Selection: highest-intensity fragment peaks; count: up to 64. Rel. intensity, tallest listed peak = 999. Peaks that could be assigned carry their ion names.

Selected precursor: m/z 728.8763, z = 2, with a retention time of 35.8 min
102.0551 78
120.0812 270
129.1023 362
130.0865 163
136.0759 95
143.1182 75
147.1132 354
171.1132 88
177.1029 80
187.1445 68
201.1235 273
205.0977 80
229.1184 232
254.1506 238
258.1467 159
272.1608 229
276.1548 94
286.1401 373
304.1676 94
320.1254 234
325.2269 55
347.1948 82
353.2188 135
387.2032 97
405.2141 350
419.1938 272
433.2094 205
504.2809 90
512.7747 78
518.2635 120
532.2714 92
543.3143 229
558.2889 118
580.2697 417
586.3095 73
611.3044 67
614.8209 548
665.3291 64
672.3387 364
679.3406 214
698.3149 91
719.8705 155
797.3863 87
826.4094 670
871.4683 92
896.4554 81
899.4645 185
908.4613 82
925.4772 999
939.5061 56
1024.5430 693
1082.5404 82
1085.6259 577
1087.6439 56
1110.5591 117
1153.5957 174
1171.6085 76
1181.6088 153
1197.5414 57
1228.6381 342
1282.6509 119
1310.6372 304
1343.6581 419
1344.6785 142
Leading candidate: unknown
Observed mass: 1455.738 Da

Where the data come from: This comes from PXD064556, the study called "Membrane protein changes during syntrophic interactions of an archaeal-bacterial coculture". Species in the dataset: Nitratidesulfovibrio vulgaris str. Hildenborough and Methanococcus maripaludis S2. Recorded for this sample: treatment: monoculture; material: whole cells; medium: CCMA medium, anaerobic, 37 °C; time: stationary phase. Digestion: trypsin. Acquired on Orbitrap Exploris 480 with HCD.